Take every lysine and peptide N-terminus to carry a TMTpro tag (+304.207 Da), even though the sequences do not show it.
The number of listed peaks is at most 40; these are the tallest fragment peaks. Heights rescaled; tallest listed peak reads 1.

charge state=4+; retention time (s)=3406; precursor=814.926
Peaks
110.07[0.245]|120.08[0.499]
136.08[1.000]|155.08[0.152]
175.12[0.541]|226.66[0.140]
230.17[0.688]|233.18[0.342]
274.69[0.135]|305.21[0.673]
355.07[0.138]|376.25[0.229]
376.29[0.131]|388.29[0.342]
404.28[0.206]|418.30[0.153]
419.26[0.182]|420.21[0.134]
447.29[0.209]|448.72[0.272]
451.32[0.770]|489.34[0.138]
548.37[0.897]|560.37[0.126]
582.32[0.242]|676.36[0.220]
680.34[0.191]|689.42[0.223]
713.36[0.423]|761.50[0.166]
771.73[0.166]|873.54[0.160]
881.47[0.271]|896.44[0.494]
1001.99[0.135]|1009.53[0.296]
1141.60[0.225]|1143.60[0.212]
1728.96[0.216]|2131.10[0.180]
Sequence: EGGQYGLVAACAAGGQGHAMIVEAYPK 90%
Modifications: only the fixed ones; Elemental formula: C131[13C]14H228N34[15N]4O42S2; Calculated mass: 3255.6666 Da; Share of listed intensity explained: 42%; Bonds covered: 7 of 26; From protein: Trifunctional enzyme subunit beta, mitochondrial (HADHB, P55084); Taxon: Homo sapiens
Fragment ions:
* 451.32 = y(1)
* 548.37 = y(2)
* 274.69 = y(2)++
* 881.47 = y(14)++
* 676.36 = b(4)
* 896.44 = b(6)
* 1009.53 = b(7)
* 1001.99 = b(19)++
* 110.07 = immonium H
* 136.08 = immonium Y
* 305.21 = tag ion

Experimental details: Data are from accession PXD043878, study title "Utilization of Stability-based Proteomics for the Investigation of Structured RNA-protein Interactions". The sample was sourced from Homo sapiens. LNCaP nuclear lysates treated with RNA ligands; SPROX, TPP or triple helix pulldown; iFASP digestion, TMT 16-plex labelling, offline C18 cleanup; LC-MS/MS on Orbitrap Exploris 480. Sample details: strain: LNCaP; material: nuclear lysate. The proteins had been digested by trypsin. Note that the data were acquired on Orbitrap Exploris 480 with HCD fragmentation.